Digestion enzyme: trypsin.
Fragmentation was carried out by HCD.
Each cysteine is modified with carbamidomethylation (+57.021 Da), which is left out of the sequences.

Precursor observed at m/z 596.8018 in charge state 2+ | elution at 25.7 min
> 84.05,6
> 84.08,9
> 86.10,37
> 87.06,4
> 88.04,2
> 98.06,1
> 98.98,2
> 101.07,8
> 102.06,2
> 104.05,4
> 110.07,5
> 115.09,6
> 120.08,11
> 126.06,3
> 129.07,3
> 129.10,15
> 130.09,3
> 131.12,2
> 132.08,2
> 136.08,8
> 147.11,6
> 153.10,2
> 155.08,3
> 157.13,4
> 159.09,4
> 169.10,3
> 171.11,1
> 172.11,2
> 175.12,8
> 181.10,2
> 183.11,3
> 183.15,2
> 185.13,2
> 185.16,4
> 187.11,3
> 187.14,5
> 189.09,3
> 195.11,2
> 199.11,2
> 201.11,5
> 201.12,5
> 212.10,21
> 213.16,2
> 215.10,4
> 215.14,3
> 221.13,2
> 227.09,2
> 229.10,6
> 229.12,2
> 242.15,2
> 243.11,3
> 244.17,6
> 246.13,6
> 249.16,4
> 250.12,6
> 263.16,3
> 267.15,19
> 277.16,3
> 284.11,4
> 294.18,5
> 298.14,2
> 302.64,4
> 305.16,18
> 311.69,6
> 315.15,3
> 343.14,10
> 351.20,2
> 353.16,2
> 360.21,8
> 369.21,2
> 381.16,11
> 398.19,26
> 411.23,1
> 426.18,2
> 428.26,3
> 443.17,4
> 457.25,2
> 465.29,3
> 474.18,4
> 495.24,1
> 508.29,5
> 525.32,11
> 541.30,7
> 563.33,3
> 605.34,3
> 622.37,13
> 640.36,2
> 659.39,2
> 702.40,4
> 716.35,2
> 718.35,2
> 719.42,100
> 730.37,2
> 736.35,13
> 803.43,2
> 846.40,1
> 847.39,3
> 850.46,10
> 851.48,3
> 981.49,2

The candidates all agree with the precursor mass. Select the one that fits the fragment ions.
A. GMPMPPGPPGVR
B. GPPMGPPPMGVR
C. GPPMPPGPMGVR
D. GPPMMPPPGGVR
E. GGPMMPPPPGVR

The answer is GGPMMPPPPGVR, option E. Totals of matched b and y ions: 3 for A, 2 for B, 2 for C, 2 for D and 11 for E.

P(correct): 99%
Peaks accounted for:
87.06 → a2
104.05 → imm(M)
175.12 → y1
212.10 → b3
311.69 → y6²⁺
315.15 → a4
343.14 → b4
351.20 → internal-PPGV
360.21 → y7²⁺
411.23 → y4-NH3
428.26 → y4
474.18 → b5
508.29 → y5-NH3
525.32 → y5
605.34 → y6-NH3
622.37 → y6
702.40 → y7-NH3
719.42 → y7
850.46 → y8